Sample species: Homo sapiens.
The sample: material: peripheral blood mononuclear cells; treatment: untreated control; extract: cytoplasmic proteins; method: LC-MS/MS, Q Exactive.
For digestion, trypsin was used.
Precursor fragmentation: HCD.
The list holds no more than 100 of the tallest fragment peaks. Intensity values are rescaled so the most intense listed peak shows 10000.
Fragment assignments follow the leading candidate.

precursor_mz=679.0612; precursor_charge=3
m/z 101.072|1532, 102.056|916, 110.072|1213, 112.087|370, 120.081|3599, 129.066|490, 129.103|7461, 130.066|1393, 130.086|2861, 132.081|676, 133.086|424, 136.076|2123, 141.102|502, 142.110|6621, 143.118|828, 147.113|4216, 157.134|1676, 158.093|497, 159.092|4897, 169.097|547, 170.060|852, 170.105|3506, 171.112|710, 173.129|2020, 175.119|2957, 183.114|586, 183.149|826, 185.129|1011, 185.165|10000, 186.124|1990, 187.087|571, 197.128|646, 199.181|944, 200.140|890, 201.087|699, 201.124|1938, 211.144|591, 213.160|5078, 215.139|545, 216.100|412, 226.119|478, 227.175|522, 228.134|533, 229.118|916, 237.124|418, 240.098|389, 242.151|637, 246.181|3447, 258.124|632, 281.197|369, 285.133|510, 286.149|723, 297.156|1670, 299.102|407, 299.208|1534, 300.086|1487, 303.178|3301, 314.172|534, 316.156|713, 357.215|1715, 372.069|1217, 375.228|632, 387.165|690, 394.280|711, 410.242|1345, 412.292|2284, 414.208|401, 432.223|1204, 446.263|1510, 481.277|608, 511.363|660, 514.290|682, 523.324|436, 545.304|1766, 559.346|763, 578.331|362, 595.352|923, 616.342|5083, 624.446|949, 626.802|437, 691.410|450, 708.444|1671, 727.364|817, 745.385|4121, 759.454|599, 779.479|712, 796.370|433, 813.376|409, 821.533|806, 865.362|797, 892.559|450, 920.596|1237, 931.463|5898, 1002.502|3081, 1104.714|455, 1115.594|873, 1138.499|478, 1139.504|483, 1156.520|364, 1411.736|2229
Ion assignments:
185.165 a2
931.463 y7
616.342 y5
213.160 b2
159.092 imm. W
745.385 y6
303.178 y2
1002.502 y8
175.119 y1
412.292 internal IGKL
1411.736 y12
545.304 y4
297.156 internal PAQ
299.208 internal IGK
101.072 imm. Q
410.242 internal LPAQ
920.596 b9
432.223 y3
624.446 b6
102.056 imm. E
1115.594 y9
286.149 y2-NH3
387.165 internal AWE
511.363 b5
481.277 internal PAQLA
314.172 internal EAL
158.093 y1-NH3
1104.714 b11
414.208 y3-H2O
112.087 imm. R-NH3
Matches:
1. LVIGKLPAQLAWEALEQR (confident)
Elemental formula: C94H155N25O25
Mass error: -0.4 ppm
Intensity explained: 45%
Bonds covered: 12 of 17
Source protein: Protein unc-13 homolog D (UNC13D, Q70J99)
Taxon: Homo sapiens
Measured neutral mass: 2034.162 Da
Order not shown by the fragments: L1-V2, I3-K5, P7-Q9